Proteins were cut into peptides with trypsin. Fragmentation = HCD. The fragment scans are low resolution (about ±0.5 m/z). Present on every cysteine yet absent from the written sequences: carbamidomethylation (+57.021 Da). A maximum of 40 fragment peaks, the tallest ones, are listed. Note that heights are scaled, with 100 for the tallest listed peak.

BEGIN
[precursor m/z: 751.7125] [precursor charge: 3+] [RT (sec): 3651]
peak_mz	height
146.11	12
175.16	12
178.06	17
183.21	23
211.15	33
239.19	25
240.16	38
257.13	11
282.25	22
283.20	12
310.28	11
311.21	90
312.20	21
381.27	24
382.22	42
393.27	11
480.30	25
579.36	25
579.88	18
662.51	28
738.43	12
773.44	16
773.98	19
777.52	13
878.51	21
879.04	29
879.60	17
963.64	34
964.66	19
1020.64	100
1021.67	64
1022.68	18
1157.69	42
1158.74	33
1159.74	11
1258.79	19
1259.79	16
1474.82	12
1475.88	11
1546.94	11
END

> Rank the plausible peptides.
QQAAVPLASETHGGEDVAVFAR - 0.99

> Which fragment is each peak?
- 175.16: y1
- 239.19: b2-H2O
- 240.16: b2-NH3
- 257.13: b2
- 282.25: y5^2
- 310.28: b3-H2O
- 311.21: b3-NH3
- 381.27: b4-H2O
- 382.22: b4-NH3
- 393.27: y3
- 480.30: b5-H2O
- 579.36: y11^2
- 662.51: y6
- 773.44: y15^2
- 777.52: y7
- 878.51: y17^2
- 963.64: y9
- 964.66: y9 13C
- 1020.64: y10
- 1021.67: y10 13C
- 1157.69: y11
- 1158.74: y11 13C
- 1258.79: y12
- 1259.79: y12 13C
- 1474.82: y14
- 1475.88: y14 13C

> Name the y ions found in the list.
y1, y3, y5, y6, y7, y9, y10, y11, y12, y14, y15 and y17.

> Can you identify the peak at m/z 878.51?
m/z 878.51 represents y17^2, namely the last 17 residues (PLASETHGGEDVAVFAR), charge 2+.